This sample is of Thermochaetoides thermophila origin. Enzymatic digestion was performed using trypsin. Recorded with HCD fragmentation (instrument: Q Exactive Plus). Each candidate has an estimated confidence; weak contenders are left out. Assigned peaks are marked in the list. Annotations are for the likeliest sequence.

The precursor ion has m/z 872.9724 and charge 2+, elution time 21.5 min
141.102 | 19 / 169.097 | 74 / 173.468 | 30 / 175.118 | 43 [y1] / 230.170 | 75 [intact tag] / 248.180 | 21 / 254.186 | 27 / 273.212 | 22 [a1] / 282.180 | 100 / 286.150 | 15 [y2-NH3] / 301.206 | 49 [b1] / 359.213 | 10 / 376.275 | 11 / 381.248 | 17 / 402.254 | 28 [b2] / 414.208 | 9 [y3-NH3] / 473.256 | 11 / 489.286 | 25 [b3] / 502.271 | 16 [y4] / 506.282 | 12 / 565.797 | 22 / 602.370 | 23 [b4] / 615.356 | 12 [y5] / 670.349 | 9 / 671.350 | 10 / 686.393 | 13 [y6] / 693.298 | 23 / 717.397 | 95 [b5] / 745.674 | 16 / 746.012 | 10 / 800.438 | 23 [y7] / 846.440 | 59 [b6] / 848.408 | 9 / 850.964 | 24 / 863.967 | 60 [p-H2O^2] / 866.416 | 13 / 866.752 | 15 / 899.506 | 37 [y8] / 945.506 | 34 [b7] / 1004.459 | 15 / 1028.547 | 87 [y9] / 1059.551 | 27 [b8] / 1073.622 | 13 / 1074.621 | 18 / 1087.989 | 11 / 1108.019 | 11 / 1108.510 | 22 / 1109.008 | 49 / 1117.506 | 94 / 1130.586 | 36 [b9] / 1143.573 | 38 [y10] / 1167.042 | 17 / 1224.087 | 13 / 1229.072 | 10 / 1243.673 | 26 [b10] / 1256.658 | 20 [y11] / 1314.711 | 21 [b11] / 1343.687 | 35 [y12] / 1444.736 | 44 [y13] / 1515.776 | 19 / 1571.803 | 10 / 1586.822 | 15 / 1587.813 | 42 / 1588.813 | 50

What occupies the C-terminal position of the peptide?
Arginine (R).

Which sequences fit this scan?
* [TMT6plex]-ATSLDEVNALAQQR: 99%

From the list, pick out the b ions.
b1, b2, b3, b4, b5, b6, b7, b8, b9, b10 and b11.

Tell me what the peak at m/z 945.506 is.
m/z 945.506 corresponds to b7, i.e. the first 7 residues (ATSLDEV), charge 1+.

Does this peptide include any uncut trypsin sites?
No missed cleavages.

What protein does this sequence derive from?
Acireductone dioxygenase (ADI1, G0S532, Chaetomium thermophilum), residues 38 to 51.